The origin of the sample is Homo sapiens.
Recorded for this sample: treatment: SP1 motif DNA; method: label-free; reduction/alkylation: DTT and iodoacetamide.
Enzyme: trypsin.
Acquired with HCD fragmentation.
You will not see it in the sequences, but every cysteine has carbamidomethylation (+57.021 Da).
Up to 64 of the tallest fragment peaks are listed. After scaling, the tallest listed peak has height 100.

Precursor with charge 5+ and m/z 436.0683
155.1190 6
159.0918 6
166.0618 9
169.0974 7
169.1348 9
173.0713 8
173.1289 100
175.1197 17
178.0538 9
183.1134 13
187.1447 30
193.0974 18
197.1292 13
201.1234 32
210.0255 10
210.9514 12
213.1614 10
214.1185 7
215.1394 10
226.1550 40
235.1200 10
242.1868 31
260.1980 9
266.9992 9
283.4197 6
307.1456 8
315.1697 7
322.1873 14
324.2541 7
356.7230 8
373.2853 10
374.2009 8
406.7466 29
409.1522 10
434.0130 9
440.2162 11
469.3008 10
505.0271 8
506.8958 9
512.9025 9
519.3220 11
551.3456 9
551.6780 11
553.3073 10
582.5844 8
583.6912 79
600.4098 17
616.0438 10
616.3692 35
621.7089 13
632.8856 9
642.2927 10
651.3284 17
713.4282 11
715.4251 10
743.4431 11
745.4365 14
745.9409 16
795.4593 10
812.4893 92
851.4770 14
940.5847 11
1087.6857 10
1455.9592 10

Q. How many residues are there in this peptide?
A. Residues: 20.

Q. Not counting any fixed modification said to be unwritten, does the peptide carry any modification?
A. No, none.

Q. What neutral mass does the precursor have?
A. 2175.305 Da, which is the difference m/z − 1.00728 multiplied by 5.

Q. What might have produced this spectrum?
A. {"LTVNPGTKSKLPKPVQDLIK": "high"}

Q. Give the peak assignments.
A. 187.1447 y3(2+), 197.1292 b2-18, 215.1394 b2, 242.1868 y2-18, 260.1980 y2, 315.1697 internal TVN, 373.2853 y3, 406.7466 y7(2+), 440.2162 internal PVQD, 519.3220 y9(2+), 551.3456 y15(3+), 551.6780 y15(3+)+i, 583.6912 y16(3+), 616.3692 y5, 621.7089 y17(3+), 795.4593 y7-17, 812.4893 y7, 940.5847 y8

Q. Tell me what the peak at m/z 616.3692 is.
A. The peak at m/z 616.3692 comes from y5, that is, the last 5 residues (QDLIK), charge 1+.